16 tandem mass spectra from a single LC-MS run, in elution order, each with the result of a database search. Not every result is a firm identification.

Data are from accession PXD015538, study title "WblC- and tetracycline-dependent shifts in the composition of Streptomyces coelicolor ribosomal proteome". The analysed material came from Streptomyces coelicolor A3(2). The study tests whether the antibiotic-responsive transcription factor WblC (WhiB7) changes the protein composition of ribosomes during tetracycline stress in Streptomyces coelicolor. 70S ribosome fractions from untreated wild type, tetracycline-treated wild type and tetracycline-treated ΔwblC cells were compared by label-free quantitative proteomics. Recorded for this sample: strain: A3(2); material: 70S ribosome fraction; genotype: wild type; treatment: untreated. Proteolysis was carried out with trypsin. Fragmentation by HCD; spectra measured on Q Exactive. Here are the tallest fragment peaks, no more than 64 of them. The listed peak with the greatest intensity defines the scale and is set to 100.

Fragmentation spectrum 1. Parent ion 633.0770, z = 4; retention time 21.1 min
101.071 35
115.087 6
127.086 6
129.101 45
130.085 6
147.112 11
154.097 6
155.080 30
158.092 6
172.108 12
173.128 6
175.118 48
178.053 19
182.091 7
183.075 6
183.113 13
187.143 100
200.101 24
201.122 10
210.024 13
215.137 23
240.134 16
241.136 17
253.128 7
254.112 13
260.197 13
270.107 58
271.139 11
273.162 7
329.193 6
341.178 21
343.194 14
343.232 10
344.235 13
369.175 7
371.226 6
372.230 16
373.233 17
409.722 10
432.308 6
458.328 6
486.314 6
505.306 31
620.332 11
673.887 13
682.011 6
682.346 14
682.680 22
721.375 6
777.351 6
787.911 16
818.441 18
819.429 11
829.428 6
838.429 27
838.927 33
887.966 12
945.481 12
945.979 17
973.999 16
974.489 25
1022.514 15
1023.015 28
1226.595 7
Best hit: TIQAAPGDVTSSRPVTEPTDTTKR as its M+1 isotope, confident, 99%
Theoretical neutral mass: 2527.2878 Da | Explained intensity: 58%
Fragment assignments: Q immonium (101.071) | y1-NH3 (158.092) | y1 (175.118) | a2 (187.143) | b2 (215.137) | internal AAP (240.134) | y6^3 (241.136) | internal PGD (270.107) | internal QAA (271.139) | b3 (343.194) | internal PGDV (369.175) | y7^2 (409.722) | y4 (505.306) | y5 (620.332) | y19^3 (682.011) | b14-H2O^2 (682.346) | y6 (721.375) | y14^2 (787.911) | y7 (818.441) | y15-H2O^2 (829.428) | y15^2 (838.429) | y15^2+i (838.927) | y16^2 (887.966) | y17^2 (945.481) | b19-H2O^2 (945.979) | y18^2 (973.999) | y19^2 (1022.514) | y19^2+i (1023.015)

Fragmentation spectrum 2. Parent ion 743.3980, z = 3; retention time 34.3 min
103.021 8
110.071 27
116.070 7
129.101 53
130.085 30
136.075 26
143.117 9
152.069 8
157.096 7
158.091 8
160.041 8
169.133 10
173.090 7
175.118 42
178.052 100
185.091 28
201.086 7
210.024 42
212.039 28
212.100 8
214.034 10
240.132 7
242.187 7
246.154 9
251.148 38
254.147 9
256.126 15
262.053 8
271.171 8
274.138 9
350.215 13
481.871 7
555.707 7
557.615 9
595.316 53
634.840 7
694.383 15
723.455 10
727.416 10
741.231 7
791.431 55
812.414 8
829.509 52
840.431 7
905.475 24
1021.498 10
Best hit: TTALKEHKANLDNPVSGYIR as its M+1 isotope, fairly confident, 90%
Theoretical neutral mass: 2226.1757 Da | Explained intensity: 35%
Fragment assignments: H immonium (110.071) | Y immonium (136.075) | y1-NH3 (158.091) | y1 (175.118) | b2-H2O (185.091) | b3-H2O (256.126) | y2-NH3 (271.171) | b3 (274.138) | y5 (595.316) | y6 (694.383) | y7 (791.431) | y8 (905.475)

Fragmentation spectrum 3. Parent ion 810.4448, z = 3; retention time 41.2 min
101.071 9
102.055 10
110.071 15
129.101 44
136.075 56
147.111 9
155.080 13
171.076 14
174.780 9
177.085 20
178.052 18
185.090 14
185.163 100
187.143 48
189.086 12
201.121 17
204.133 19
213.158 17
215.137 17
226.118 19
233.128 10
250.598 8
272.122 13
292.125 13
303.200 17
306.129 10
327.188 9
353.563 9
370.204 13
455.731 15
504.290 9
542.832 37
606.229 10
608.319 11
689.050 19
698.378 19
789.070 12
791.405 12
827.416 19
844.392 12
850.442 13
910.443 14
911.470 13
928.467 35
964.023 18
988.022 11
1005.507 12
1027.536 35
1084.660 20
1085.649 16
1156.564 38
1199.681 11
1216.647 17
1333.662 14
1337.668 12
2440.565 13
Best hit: VISTTPQSSTQVDPGSKVTIVVGK as its M+1 isotope, fairly confident, 90%
Theoretical neutral mass: 2427.3221 Da | Explained intensity: 31%
Fragment assignments: Q immonium (101.071) | y1-H2O (129.101) | y1 (147.111) | a2 (185.163) | y2 (204.133) | b2 (213.158) | y3 (303.200) | internal PGSK (370.204) | y11^2 (542.832) | y19^2 (964.023) | b20-NH3^2 (1005.507) | y11 (1084.660) | y12 (1199.681)

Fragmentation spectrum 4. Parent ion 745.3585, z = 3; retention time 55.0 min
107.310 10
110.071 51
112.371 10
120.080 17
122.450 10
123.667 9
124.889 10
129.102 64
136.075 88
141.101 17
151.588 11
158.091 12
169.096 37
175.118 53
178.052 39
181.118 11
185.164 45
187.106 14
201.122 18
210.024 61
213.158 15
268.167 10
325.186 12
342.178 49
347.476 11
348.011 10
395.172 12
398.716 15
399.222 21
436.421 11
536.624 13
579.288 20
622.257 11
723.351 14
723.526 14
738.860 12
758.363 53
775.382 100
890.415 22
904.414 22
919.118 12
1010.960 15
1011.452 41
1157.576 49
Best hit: LVDVSQDVIIREEDC(+57.02)GTER as its M+1 isotope, doubtful, 30%; or LVDVSQ(+0.98)DVIIREEDC(+57.02)GTER, doubtful, 20%
Either deamidation, or the instrument picked a heavier isotope.
Fragment assignments (best match): y1-NH3 (158.091) | y1 (175.118) | a2 (185.164) | b2 (213.158) | y5 (622.257) | y12^2 (738.860) | y17^2 (1010.960)

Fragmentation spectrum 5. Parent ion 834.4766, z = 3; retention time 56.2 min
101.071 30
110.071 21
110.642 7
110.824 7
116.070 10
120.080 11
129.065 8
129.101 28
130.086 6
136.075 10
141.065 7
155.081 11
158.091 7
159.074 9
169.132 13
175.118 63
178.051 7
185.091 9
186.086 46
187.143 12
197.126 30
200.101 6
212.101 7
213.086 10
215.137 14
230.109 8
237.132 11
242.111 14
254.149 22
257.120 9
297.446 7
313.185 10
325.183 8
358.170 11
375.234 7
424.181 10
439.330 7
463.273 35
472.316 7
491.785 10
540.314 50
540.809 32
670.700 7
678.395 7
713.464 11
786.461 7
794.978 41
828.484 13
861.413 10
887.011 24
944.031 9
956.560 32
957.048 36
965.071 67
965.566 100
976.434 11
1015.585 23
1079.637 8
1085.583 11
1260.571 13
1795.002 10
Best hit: ITGAQTPSGVPVVITAPVVERPRR as its M+1 isotope, leaning, 80%; or ITGAQ(+0.98)TPSGVPVVITAPVVERPRR, doubtful, 10%
Either deamidation, or the instrument picked a heavier isotope.
Fragment assignments (best match): Q immonium (101.071) | y1-NH3 (158.091) | y1 (175.118) | a2 (187.143) | b2-H2O (197.126) | b2 (215.137) | internal PSG (242.111) | b3-H2O (254.149) | internal GAQ (257.120) | b4-H2O (325.183) | internal TGAQ (358.170) | y9^2 (540.314) | y14-NH3^2 (786.461) | y14^2 (794.978) | y18-NH3^2 (956.560) | y18^2 (965.071) | y18^2+i (965.566) | y19^2 (1015.585) | y9 (1079.637)

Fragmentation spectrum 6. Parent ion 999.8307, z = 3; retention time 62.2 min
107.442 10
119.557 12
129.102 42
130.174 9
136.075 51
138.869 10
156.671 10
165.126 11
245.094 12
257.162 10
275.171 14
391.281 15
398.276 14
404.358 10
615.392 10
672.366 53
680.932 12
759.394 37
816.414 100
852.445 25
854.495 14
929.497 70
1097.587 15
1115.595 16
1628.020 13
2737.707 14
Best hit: KVGIDVEIDQYDGSQYASVIGSPSNVQK as its M+1 isotope, fairly confident, 90%
Theoretical neutral mass: 2995.4775 Da | Explained intensity: 70%
Fragment assignments: y1-H2O (129.102) | Y immonium (136.075) | y2 (275.171) | b4 (398.276) | y6 (672.366) | y7 (759.394) | y8 (816.414) | b8 (854.495) | y9 (929.497) | b10 (1097.587) | y11 (1115.595)

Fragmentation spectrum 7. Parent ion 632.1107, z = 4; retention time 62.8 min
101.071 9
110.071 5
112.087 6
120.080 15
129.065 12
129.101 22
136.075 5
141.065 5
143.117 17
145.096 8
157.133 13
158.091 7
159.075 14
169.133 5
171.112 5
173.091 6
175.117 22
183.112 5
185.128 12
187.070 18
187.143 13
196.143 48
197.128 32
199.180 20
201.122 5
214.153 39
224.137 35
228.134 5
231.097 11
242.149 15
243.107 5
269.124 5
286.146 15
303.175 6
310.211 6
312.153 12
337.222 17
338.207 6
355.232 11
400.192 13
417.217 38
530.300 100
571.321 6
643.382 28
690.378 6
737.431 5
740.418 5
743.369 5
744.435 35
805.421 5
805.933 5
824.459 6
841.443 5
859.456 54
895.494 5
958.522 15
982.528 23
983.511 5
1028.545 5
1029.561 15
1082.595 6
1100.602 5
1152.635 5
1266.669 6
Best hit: QLIIGDRQTGKTALAVDTIINQR as its M+1 isotope, confident, 99%
Theoretical neutral mass: 2523.4133 Da | Explained intensity: 64%
Fragment assignments: a1 (101.071) | R-NH3 immonium (112.087) | internal TG-H2O (141.065) | internal IG-CO (143.117) | internal TA-CO (145.096) | internal AL-CO (157.133) | y1-NH3 (158.091) | internal TG (159.075) | internal IG (171.112) | internal TA (173.091) | y1 (175.117) | internal AL (185.128) | a2 (214.153) | b2-H2O (224.137) | internal IN (228.134) | b2 (242.149) | internal NQ (243.107) | y2-NH3 (286.146) | y2 (303.175) | b3-H2O (337.222) | b3-NH3 (338.207) | b3 (355.232) | y3-NH3 (400.192) | y3 (417.217) | y4 (530.300) | y5 (643.382) | y6 (744.435) | y7-H2O (841.443) | y7 (859.456) | y8 (958.522) | y9 (1029.561) | b10 (1082.595)

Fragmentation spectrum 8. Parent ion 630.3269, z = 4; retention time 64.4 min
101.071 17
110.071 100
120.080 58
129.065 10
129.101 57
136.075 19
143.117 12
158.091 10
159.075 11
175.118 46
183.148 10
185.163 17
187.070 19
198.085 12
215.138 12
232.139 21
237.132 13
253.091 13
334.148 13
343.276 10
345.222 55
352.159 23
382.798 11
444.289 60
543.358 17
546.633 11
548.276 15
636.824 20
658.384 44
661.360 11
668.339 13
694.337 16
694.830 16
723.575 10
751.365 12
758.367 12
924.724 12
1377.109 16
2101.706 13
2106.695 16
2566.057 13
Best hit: HDVPVLAGEVIDTPEAAREITER as its M+1 isotope, fairly confident, 90%
Theoretical neutral mass: 2516.2871 Da | Explained intensity: 30%
Fragment assignments: H immonium (110.071) | y1-NH3 (158.091) | y1 (175.118) | b2 (253.091) | b3-H2O (334.148) | b3 (352.159) | b5 (548.276) | y11^2 (636.824) | b6 (661.360) | y12^2 (694.337)

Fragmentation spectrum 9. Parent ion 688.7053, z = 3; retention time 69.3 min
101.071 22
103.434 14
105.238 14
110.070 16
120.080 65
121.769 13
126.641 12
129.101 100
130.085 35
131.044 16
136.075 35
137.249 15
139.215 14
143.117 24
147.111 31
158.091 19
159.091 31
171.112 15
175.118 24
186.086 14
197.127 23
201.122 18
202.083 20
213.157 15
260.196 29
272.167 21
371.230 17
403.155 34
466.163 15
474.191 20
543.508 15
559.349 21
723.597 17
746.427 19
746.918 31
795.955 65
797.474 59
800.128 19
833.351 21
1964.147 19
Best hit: (+43.01)-SSNAAVLTEYRGLTVAQLK, tentative, 40%
Fragment assignments: Q immonium (101.071) | y1-H2O (129.101) | y1-NH3 (130.085) | b1 (131.044) | Y immonium (136.075) | y1 (147.111) | y2 (260.196) | y3-NH3 (371.230) | b4 (403.155) | b5 (474.191) | y13^2 (746.427) | y14^2 (795.955)

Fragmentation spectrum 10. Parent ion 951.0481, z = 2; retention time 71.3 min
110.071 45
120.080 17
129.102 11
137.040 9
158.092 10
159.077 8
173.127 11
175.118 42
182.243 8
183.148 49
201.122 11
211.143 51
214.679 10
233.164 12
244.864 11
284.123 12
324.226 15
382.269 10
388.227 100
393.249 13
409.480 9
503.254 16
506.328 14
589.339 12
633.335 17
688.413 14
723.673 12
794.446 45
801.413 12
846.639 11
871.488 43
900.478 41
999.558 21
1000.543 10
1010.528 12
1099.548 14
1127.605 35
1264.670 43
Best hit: ISIPLIHQVVVAQN(+0.98)AAAR, confident, 98%
Theoretical neutral mass: 1900.0894 Da | Explained intensity: 72%
Fragment assignments: H immonium (110.071) | y1-NH3 (158.092) | a2 (173.127) | y1 (175.118) | internal IP-CO (183.148) | b2 (201.122) | internal IP (211.143) | internal IPL (324.226) | y4 (388.227) | b4-H2O (393.249) | y5 (503.254) | b5-H2O (506.328) | internal PLIHQ (589.339) | internal PLIHQV (688.413) | y15^2 (794.446) | y8 (801.413) | y9 (900.478) | y10 (999.558) | y11 (1127.605) | y12 (1264.670)

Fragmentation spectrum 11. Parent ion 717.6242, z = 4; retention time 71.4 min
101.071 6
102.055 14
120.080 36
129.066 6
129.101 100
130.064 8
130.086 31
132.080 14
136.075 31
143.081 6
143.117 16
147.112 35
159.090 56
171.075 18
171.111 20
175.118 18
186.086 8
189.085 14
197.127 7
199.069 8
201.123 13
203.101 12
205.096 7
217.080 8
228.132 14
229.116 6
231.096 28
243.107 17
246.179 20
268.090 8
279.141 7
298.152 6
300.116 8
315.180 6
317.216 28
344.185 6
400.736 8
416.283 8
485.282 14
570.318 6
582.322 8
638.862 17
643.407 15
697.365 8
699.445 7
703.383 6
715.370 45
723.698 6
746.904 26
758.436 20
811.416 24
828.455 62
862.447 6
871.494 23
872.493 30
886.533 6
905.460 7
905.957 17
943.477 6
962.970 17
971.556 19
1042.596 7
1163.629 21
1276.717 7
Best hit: IGWKTEIIDSTESELGGYKDVQVAVK as its M+2 isotope, confident, 99%
Theoretical neutral mass: 2864.4808 Da | Explained intensity: 74%
Fragment assignments: Q immonium (101.071) | E immonium (102.055) | y1-H2O (129.101) | y1-NH3 (130.086) | Y immonium (136.075) | a2 (143.117) | y1 (147.112) | W immonium (159.090) | internal ST-H2O (171.075) | b2 (171.111) | internal ST (189.085) | internal ES-H2O (199.069) | internal ID-CO (201.123) | internal TE-CO (203.101) | internal ES (217.080) | internal VQ (228.132) | internal ID (229.116) | internal TE (231.096) | y2 (246.179) | internal WK (315.180) | y3 (317.216) | y4 (416.283) | b4 (485.282) | y11^2 (582.322) | y12^2 (638.862) | y6 (643.407) | b6-H2O (697.365) | y13^2 (703.383) | b6 (715.370) | y14^2 (746.904) | y7 (758.436) | y15^2 (811.416) | b7 (828.455) | y8 (886.533) | y17^2 (905.460) | y17^2+i (905.957) | y18^2 (962.970) | y11 (1163.629) | y12 (1276.717)

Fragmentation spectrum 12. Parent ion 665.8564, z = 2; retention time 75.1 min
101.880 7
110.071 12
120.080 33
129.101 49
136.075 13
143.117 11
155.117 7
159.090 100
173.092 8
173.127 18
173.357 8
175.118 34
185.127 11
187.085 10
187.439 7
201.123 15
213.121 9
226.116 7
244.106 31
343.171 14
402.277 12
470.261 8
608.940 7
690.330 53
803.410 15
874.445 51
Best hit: VGWLALGVC(+57.02)AGAR as its M+1 isotope, fairly confident, 90%
Theoretical neutral mass: 1328.7023 Da | Explained intensity: 65%
Fragment assignments: a2 (129.101) | W immonium (159.090) | y1 (175.118) | internal LA (185.127) | internal GW (244.106) | b3 (343.171) | y7 (690.330) | y8 (803.410) | y9 (874.445)

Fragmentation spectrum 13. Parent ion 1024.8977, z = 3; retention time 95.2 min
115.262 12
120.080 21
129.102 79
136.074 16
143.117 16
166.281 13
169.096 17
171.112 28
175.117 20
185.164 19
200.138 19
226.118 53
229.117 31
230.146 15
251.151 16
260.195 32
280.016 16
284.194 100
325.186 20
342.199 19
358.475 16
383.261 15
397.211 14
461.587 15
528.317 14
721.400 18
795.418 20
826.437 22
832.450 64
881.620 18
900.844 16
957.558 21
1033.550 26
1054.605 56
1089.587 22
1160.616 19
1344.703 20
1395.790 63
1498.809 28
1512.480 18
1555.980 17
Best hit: GLIVPN(+0.98)IKDAHAQTLPQLAGSLGELVSTAR as its M+2 isotope, leaning, 65%; or GLIVPNIKDAHAQ(+0.98)TLPQLAGSLGELVSTAR as its M+2 isotope, doubtful, 20%
Fragment assignments (best match): a2 (143.117) | b2 (171.112) | y1 (175.117) | b3 (284.194) | internal ELV (342.199) | b4 (383.261) | y8 (832.450) | y11 (1089.587) | y12 (1160.616) | y26^2 (1344.703) | y15 (1498.809)

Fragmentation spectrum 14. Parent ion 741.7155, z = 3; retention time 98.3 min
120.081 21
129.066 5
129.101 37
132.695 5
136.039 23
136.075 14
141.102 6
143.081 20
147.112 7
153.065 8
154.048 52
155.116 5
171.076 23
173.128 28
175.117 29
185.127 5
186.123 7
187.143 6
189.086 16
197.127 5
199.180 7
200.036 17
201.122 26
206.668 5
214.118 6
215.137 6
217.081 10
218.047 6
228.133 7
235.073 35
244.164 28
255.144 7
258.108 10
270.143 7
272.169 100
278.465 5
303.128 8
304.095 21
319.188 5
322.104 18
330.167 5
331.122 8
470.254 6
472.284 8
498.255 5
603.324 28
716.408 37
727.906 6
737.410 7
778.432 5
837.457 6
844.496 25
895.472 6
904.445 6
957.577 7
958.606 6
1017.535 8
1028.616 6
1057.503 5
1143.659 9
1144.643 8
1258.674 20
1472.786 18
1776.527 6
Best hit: SM(+15.99)SLDTVTLDDALKLMSLPR as its M+1 isotope, confident, 99%
Theoretical neutral mass: 2221.1334 Da | Explained intensity: 56%
Fragment assignments: b2-CH4SO (171.076) | internal SL-CO (173.128) | y1 (175.117) | internal AL (185.127) | internal TL-CO (187.143) | internal DT-CO (189.086) | internal TL-H2O (197.127) | internal SL (201.122) | internal TL (215.137) | internal DT (217.081) | y4-NH3^2 (228.133) | b2 (235.073) | y2-NH3 (255.144) | b3-CH4SO (258.108) | y2 (272.169) | b3-H2O (304.095) | b3 (322.104) | y4 (472.284) | y5 (603.324) | y6 (716.408) | y13-H2O^2 (727.906) | y7 (844.496) | y8 (957.577) | y9 (1028.616) | y11 (1258.674) | y13 (1472.786)

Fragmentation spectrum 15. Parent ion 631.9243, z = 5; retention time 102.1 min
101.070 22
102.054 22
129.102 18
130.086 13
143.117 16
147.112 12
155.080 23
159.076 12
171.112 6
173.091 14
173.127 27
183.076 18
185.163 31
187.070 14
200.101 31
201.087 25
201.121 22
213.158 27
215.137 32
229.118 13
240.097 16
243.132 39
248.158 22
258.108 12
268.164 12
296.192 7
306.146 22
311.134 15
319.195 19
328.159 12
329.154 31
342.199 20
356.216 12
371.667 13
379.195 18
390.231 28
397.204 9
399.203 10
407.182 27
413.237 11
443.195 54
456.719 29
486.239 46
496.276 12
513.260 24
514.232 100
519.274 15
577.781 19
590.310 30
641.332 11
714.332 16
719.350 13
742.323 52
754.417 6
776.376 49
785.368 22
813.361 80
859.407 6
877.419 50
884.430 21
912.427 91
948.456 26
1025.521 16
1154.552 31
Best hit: RGDNAPMAVIELVEALTVAQQATGEAEAATK as its M+1 isotope, confident, 98%
Theoretical neutral mass: 3153.5976 Da | Explained intensity: 94%
Fragment assignments: Q immonium (101.070) | E immonium (102.054) | y1-H2O (129.102) | y1-NH3 (130.086) | internal AV-CO (143.117) | y1 (147.112) | internal AT-H2O (155.080) | internal TG (159.076) | internal AV (171.112) | internal AT (173.091) | internal TV-CO (173.127) | internal EA-H2O (183.076) | internal VI-CO (185.163) | internal GE (187.070) | internal AQ (200.101) | internal EA (201.087) | internal TV (201.121) | internal VI (213.158) | internal LT (215.137) | internal VE (229.118) | internal GEA-H2O (240.097) | internal IE (243.132) | y2 (248.158) | internal GEA (258.108) | b6^2 (306.146) | y3 (319.195) | internal AQQ (328.159) | b3 (329.154) | internal VIE (342.199) | internal IEL (356.216) | b7^2 (371.667) | y4 (390.231) | internal PMAV (399.203) | b8^2 (407.182) | internal AVIE (413.237) | b4 (443.195) | b9^2 (456.719) | a5 (486.239) | b10^2 (513.260) | b5 (514.232) | y5 (519.274) | b11^2 (577.781) | y6 (590.310) | a7 (714.332) | y7 (719.350) | b7 (742.323) | y8 (776.376) | a8 (785.368) | b8 (813.361) | y9-H2O (859.407) | y9 (877.419) | a9 (884.430) | b9 (912.427) | y10 (948.456) | b10 (1025.521) | b11 (1154.552)

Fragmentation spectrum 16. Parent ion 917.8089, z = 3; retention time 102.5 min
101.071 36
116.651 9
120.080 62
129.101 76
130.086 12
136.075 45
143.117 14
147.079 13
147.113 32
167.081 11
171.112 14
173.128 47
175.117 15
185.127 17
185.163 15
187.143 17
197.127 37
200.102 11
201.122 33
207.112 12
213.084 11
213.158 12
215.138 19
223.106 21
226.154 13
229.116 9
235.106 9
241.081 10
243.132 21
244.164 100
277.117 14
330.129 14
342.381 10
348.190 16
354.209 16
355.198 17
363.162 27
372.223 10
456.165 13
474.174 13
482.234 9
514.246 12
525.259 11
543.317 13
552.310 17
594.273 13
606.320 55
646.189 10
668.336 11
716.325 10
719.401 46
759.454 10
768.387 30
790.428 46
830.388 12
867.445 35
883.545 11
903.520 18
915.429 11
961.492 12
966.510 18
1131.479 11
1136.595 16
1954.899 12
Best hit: SLQTEDQLFEITLEEALAIYAQPK as its M+1 isotope, fairly confident, 90%
Theoretical neutral mass: 2749.4062 Da | Explained intensity: 57%
Fragment assignments: Q immonium (101.071) | F immonium (120.080) | y1-H2O (129.101) | y1-NH3 (130.086) | Y immonium (136.075) | y1 (147.113) | a2 (173.128) | b2 (201.122) | y2-H2O (226.154) | y2 (244.164) | internal EEA (330.129) | internal AIY (348.190) | y3-H2O (354.209) | y3-NH3 (355.198) | internal YAQ (363.162) | y3 (372.223) | y10^2 (552.310) | y5 (606.320) | y6 (719.401) | y7 (790.428) | y8 (903.520) | b8 (915.429) | y17-NH3^2 (966.510)